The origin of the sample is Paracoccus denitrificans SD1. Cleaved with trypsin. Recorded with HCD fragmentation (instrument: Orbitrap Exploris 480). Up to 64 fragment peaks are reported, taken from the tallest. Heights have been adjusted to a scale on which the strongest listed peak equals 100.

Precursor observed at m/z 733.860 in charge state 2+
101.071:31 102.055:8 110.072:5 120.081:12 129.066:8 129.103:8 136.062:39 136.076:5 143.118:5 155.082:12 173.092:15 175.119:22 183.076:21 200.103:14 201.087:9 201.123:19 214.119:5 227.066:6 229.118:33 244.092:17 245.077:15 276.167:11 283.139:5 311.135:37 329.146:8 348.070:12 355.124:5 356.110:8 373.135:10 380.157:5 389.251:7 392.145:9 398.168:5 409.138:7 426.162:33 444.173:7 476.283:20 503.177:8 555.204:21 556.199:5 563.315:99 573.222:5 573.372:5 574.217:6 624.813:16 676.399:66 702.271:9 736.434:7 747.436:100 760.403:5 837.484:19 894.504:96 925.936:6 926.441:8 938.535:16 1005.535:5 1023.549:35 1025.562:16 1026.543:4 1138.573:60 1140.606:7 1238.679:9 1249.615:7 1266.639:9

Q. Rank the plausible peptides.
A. EAQDEFAISSLTR
Certainty: high, 99%

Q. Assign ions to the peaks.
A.
101.071 immonium Q
102.055 a1+
120.081 immonium F
173.092 a2+
175.119 y1+
183.076 b2-H2O+
200.103 int. AQ
201.087 b2+
201.123 int. IS
227.066 int. DE-H2O
244.092 int. QD
245.077 int. DE
276.167 y2+
311.135 b3-H2O+
329.146 b3+
355.124 int. QDE-H2O
373.135 int. QDE
389.251 y3+
392.145 int. DEF
426.162 b4-H2O+
444.173 b4+
476.283 y4+
555.204 b5-H2O+
563.315 y5+
624.813 y11-H2O++
676.399 y6+
702.271 b6-H2O+
747.436 y7+
894.504 y8+
1005.535 y9-H2O+
1023.549 y9+
1138.573 y10+
1249.615 y11-NH3+
1266.639 y11+
Likely co-fragmented peptide: VEVNSTTYTALLR (2+, m/z 733.90): b2+ 229.118, y5+ 573.372, y6+ 736.434, y7+ 837.484, y8+ 938.535, y9+ 1025.562, y11+ 1238.679